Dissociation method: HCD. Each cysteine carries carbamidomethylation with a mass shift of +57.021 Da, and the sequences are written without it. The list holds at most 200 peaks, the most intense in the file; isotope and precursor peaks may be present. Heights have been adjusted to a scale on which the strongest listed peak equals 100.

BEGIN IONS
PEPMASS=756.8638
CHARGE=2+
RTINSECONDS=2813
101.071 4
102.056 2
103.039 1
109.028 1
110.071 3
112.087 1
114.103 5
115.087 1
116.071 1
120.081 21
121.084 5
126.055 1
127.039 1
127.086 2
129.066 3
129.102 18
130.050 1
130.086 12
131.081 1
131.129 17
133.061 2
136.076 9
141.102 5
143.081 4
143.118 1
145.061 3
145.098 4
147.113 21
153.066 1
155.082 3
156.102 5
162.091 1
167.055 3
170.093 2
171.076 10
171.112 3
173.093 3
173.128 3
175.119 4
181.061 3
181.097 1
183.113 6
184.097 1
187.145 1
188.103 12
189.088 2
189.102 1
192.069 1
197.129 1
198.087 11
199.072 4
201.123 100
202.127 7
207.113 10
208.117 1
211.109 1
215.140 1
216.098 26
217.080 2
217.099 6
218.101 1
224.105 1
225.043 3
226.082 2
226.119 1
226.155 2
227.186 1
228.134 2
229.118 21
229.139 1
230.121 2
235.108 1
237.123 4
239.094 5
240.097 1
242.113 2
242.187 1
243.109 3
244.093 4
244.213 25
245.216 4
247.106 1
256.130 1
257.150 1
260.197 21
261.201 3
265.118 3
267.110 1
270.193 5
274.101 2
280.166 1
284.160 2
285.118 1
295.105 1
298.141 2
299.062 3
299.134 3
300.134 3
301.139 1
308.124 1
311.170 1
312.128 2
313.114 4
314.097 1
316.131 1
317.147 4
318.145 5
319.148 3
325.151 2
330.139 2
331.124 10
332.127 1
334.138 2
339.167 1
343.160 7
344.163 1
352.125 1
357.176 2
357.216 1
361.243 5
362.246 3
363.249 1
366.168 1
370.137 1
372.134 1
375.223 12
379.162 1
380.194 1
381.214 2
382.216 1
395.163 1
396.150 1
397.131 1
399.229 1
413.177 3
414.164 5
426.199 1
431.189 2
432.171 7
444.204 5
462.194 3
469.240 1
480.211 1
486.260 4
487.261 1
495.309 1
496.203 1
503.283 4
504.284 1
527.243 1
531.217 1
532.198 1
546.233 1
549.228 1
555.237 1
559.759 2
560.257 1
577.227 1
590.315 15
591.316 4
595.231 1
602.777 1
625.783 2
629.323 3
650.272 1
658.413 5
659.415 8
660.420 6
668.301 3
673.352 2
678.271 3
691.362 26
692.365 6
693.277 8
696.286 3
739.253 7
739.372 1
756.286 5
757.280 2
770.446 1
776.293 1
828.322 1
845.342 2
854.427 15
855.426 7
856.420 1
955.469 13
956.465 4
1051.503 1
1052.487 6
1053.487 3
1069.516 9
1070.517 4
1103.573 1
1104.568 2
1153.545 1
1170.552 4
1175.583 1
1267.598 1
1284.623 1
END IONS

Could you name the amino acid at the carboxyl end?
K, lysine.

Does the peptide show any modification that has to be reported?
No modification to report.

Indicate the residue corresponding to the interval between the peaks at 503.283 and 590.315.
Measured gap 87.032 versus residue mass 87.032: a match to serine (S).

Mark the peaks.
147.113	y1 +K
260.197	y2 +L
375.223	y3 +D
503.283	y4 +Q
590.315	y5 +S
691.362	y6 +T
854.427	y7 +Y
955.469	y8 +T
1069.516	y9 +N
1170.552	y10 +T
229.118	b2 +DI
343.160	b3 +N
444.204	b4 +T
129.102	y1-H2O
130.086	y1-NH3
242.187	y2-H2O
357.216	y3-H2O
486.260	y4-NH3
673.352	y6-H2O
1051.503	y9-H2O
1052.487	y9-NH3
1153.545	y10-NH3
211.109	b2-H2O
325.151	b3-H2O
426.199	b4-H2O
201.123	a2
171.076	internal-TS-H2O
188.103	internal-NT-CO
189.088	internal-TS
198.087	internal-NT-H2O
216.098	internal-NT
228.134	internal-IN
237.123	internal-TY-CO
244.093	internal-QD
247.106	internal-TY-H2O
265.118	internal-TY
299.134	internal-TNT-H2O
312.128	internal-NTN-H2O
313.114	internal-SQD-H2O
317.147	internal-TNT
330.139	internal-NTN
331.124	internal-SQD
357.176	internal-QDL
366.168	internal-TYT
379.162	internal-NTY
431.189	internal-NTNT
432.171	internal-TSQD
480.211	internal-TNTY
101.071	imm. Q
136.076	imm. Y
202.127	a2 13C
217.099	internal-NT 13C
218.101	internal-NT 13C2
230.121	b2 13C
261.201	y2 13C
332.127	internal-SQD 13C
344.163	b3 13C
487.261	y4-NH3 13C
504.284	y4 13C
591.316	y5 13C
692.365	y6 13C
855.426	y7 13C
956.465	y8 13C
1053.487	y9-NH3 13C
1070.517	y9 13C

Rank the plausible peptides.
  DINTNTYTSQDLK [99%]

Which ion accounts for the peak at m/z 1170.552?
The identity of the m/z 1170.552 peak is y10: the last 10 residues (TNTYTSQDLK), charge 1+.